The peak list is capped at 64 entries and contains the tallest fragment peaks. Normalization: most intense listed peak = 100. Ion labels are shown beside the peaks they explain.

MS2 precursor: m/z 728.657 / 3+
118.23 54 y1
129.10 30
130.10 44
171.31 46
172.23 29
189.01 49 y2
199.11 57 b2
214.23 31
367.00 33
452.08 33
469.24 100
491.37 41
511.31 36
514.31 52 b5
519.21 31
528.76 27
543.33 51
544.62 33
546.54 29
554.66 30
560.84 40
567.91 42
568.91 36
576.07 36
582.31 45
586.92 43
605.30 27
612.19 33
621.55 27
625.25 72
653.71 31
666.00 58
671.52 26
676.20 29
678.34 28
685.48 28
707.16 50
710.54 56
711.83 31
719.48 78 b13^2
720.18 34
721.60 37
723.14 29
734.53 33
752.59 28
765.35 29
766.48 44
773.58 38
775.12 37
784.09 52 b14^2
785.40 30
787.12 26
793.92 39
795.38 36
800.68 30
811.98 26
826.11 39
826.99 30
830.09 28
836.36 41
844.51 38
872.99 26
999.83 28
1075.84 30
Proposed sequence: VVSVEHIEGEDENENGEEAV 0.90
Mods: none
Calculated mass: 2182.9502 Da
Explained intensity: 14%
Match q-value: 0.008
Protein: DNA gyrase subunit A (gyrA, A0A1P8QMZ6)
Taxon: Methylorubrum extorquens
Observed mass: 2182.949 Da

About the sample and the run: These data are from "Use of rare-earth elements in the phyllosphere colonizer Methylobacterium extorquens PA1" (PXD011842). Sample source (organism): Methylorubrum extorquens PA1. Conditions of this sample: strain: PA1; material: bacterial cells. The digestion used trypsin. Acquisition details: instrument Orbitrap Fusion, fragmentation HCD. Fragment m/z values are accurate only to about 0.5.